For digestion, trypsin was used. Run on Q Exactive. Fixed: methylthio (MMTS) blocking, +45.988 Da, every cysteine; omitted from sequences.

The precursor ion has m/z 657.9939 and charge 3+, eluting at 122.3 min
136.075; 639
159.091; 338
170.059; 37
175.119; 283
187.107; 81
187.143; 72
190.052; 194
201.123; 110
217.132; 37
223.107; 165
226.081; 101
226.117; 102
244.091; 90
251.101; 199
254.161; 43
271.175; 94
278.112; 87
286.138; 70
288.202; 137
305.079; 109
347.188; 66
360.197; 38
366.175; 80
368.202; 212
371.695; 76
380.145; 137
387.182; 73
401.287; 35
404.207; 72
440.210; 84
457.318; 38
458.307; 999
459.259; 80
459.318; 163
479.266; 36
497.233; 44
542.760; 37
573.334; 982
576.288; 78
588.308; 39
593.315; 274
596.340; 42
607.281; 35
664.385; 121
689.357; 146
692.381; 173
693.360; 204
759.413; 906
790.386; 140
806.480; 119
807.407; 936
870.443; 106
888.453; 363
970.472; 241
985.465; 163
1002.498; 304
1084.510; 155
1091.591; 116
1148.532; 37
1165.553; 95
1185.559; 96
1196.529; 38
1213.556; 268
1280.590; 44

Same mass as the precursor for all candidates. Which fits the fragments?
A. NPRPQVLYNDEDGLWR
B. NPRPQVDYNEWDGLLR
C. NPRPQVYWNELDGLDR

NPRPQVDYNEWDGLLR, choice B. Compare the matched b and y ions: 5 for A, 20 for B and 5 for C.

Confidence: almost certain
Explained peaks:
- Imm-Y, 136.08
- Imm-W, 159.09
- y(1), 175.12
- NE-H2O internal, 226.08
- PQ internal, 226.12
- NE internal, 244.09
- PR internal, 254.16
- y(2)-NH3, 271.18
- YN internal, 278.11
- DGL internal, 286.14
- y(2), 288.20
- b(3), 368.20
- y(6)-NH3^2, 371.70
- y(3), 401.29
- b(7)^2, 404.21
- PQVD internal, 440.21
- y(4), 458.31
- b(9)^2, 542.76
- y(5), 573.33
- b(5)-NH3, 576.29
- b(5), 593.32
- b(10)^2, 607.28
- a(6), 664.39
- b(6), 692.38
- y(6), 759.41
- b(7)-NH3, 790.39
- b(7), 807.41
- y(7)-H2O, 870.44
- y(7), 888.45
- b(8), 970.47
- y(8)-NH3, 985.47
- y(8), 1002.50
- b(9), 1084.51
- y(9)-NH3, 1148.53
- y(9), 1165.55
- a(10), 1185.56
- b(10)-NH3, 1196.53
- b(10), 1213.56
- y(10), 1280.59